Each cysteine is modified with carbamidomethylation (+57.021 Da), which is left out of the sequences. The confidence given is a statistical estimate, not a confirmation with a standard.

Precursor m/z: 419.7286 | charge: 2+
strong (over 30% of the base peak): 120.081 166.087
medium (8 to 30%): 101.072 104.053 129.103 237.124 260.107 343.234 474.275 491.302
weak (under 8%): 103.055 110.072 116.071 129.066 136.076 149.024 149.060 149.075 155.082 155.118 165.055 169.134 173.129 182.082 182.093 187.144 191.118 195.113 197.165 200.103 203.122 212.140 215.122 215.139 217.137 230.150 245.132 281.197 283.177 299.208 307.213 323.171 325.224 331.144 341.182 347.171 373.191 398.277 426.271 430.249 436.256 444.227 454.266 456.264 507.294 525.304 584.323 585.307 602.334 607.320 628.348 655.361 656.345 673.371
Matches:
1) KTLMQAF (prob. 0.99)
Formula: C38H63N9O10S; Precursor mass error: +0.9 ppm; Matched intensity: 72%; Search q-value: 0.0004; Measured neutral mass: 837.443 Da
Fragment assignments: 120.081 -> immonium F, 166.087 -> y1, 101.072 -> immonium Q, 474.275 -> b4, 104.053 -> immonium M, 237.124 -> y2, 260.107 -> int(MQ), 343.234 -> b3, 212.140 -> b2-18, 602.334 -> b5, 215.139 -> int(TL), 373.191 -> int(LMQ), 673.371 -> b6, 217.137 -> int(LM-28), 331.144 -> int(MQA), 200.103 -> int(QA), 230.150 -> b2, 347.171 -> y3-18, 585.307 -> b5-17, 456.264 -> b4-18, 325.224 -> b3-18, 584.323 -> b5-18, 187.144 -> int(TL-28), 245.132 -> int(LM), 655.361 -> b6-18, 656.345 -> b6-17, 444.227 -> int(LMQA)

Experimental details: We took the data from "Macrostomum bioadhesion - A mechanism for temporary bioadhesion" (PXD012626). The sample originates from Macrostomum lignano. Recorded for this sample: strain: DV1; material: tail tissue; extract: deglycosylated. Proteins were subjected to digestion with Lys-N. These are HCD spectra acquired on Q Exactive.